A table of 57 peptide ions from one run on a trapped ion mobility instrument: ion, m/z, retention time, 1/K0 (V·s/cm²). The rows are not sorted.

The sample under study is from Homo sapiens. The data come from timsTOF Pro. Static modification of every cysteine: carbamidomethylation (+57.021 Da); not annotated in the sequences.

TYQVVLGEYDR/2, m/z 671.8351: 51.0 min, 1/K0 0.968
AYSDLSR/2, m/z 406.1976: 19.6 min, 1/K0 0.776
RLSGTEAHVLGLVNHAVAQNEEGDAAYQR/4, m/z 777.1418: 56.2 min, 1/K0 1.012
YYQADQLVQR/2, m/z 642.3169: 39.5 min, 1/K0 0.943
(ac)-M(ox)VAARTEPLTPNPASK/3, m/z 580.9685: 42.3 min, 1/K0 0.873
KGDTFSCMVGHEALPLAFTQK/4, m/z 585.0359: 67.4 min, 1/K0 0.871
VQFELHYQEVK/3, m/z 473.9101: 46.8 min, 1/K0 0.825
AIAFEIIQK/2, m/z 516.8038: 72.0 min, 1/K0 0.852
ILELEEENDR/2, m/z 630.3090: 41.9 min, 1/K0 0.932
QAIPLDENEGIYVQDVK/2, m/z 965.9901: 63.7 min, 1/K0 1.169
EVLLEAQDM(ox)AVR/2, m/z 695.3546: 45.5 min, 1/K0 0.969
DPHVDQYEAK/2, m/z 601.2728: 21.9 min, 1/K0 0.921
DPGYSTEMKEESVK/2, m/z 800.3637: 31.8 min, 1/K0 1.047
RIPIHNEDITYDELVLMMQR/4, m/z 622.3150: 76.2 min, 1/K0 0.927
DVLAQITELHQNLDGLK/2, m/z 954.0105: 80.9 min, 1/K0 1.205
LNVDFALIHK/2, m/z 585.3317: 59.4 min, 1/K0 0.943
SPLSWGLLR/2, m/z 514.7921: 70.0 min, 1/K0 0.861
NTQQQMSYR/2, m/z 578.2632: 17.6 min, 1/K0 0.883
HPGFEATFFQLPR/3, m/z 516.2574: 70.6 min, 1/K0 0.792
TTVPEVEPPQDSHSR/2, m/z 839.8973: 32.7 min, 1/K0 1.044
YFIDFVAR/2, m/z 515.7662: 68.4 min, 1/K0 0.857
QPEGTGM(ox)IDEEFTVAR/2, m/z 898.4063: 52.4 min, 1/K0 1.093
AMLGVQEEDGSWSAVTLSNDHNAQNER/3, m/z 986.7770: 62.1 min, 1/K0 1.158
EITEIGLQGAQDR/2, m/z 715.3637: 46.1 min, 1/K0 0.988
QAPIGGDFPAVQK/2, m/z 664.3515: 48.3 min, 1/K0 0.957
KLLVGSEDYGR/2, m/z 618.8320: 32.5 min, 1/K0 0.981
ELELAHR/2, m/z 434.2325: 20.8 min, 1/K0 0.801
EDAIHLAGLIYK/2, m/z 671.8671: 64.0 min, 1/K0 0.990
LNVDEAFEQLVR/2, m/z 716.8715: 82.7 min, 1/K0 0.966
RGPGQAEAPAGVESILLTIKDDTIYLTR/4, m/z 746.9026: 100.5 min, 1/K0 0.973
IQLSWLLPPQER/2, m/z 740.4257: 82.6 min, 1/K0 1.021
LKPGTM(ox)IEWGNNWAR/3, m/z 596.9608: 52.4 min, 1/K0 0.849
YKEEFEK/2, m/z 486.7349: 16.1 min, 1/K0 0.822
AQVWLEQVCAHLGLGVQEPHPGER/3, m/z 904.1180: 74.6 min, 1/K0 1.099
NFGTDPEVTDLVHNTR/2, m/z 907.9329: 53.3 min, 1/K0 1.157
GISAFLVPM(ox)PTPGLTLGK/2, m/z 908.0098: 85.9 min, 1/K0 1.121
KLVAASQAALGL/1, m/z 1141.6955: 54.0 min, 1/K0 1.329
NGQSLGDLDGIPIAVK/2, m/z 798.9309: 72.2 min, 1/K0 1.060
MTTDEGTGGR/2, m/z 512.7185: 8.7 min, 1/K0 0.792
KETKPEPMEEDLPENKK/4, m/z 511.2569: 23.8 min, 1/K0 0.827
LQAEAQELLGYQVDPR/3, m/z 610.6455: 65.3 min, 1/K0 0.905
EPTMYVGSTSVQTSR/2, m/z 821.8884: 41.6 min, 1/K0 1.052
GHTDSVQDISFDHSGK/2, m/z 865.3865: 30.8 min, 1/K0 1.038
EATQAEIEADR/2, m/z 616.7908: 25.2 min, 1/K0 0.903
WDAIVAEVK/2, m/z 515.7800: 53.9 min, 1/K0 0.848
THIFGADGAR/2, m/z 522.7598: 23.6 min, 1/K0 0.851
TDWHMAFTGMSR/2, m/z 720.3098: 56.0 min, 1/K0 0.995
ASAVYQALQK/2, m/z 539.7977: 34.2 min, 1/K0 0.867
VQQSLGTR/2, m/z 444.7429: 14.2 min, 1/K0 0.789
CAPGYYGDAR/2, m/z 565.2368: 24.1 min, 1/K0 0.892
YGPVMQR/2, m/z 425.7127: 25.4 min, 1/K0 0.775
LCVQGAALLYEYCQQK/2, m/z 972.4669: 69.1 min, 1/K0 1.151
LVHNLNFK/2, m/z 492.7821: 30.5 min, 1/K0 0.852
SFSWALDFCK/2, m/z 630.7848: 76.3 min, 1/K0 0.915
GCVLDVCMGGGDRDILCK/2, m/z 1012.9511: 59.8 min, 1/K0 1.250
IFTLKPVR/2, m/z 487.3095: 38.8 min, 1/K0 0.842
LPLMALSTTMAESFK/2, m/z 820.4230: 89.6 min, 1/K0 1.098